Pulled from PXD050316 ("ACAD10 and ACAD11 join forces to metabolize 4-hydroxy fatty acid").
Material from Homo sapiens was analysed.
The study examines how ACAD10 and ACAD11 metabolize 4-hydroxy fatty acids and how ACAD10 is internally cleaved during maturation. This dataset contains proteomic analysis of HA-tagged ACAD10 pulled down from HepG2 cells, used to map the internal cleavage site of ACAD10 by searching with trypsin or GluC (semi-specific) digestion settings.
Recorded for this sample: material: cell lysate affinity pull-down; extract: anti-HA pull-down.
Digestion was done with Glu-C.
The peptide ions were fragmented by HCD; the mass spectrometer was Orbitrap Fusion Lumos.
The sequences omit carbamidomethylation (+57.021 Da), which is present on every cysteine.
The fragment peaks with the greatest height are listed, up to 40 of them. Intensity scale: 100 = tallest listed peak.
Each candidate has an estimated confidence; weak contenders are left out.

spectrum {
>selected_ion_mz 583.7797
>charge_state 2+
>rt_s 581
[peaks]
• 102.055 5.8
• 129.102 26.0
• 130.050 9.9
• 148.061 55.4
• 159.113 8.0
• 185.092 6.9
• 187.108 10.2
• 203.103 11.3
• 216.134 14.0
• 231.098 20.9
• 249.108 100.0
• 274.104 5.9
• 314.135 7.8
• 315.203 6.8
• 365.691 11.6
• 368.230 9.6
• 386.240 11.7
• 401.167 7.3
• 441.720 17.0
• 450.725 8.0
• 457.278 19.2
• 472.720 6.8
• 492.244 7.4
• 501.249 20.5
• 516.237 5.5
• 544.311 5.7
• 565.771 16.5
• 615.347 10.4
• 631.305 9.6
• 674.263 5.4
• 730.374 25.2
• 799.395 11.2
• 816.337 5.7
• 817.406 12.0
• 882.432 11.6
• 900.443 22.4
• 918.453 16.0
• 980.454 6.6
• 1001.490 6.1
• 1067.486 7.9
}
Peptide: VSKAASADSTTE
P(correct): 0.99
Chemical formula: C46H79N13O22; Theoretical neutral mass: 1165.5463 Da; Share of listed intensity explained: 78%; Backbone bonds with an ion: 11 of 11; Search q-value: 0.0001; Measured neutral mass: 1165.545 Da; Order taken from the database: none
Explained peaks:
* 102.055 = imm E
* 130.050 = y1-H2O
* 148.061 = y1
* 159.113 = a2
* 185.092 = int(TT-H2O)
* 187.108 = b2
* 203.103 = int(TT)
* 216.134 = int(SK)
* 231.098 = y2-H2O
* 249.108 = y2
* 274.104 = int(SAD)
* 315.203 = b3
* 365.691 = b8^2
* 368.230 = b4-H2O
* 386.240 = b4
* 450.725 = b10-H2O^2
* 457.278 = b5
* 501.249 = b11-H2O^2
* 544.311 = b6
* 615.347 = b7
* 730.374 = b8
* 799.395 = b9-H2O
* 817.406 = b9
* 900.443 = b10-H2O
* 918.453 = b10
* 980.454 = y10
* 1001.490 = b11-H2O
* 1067.486 = y11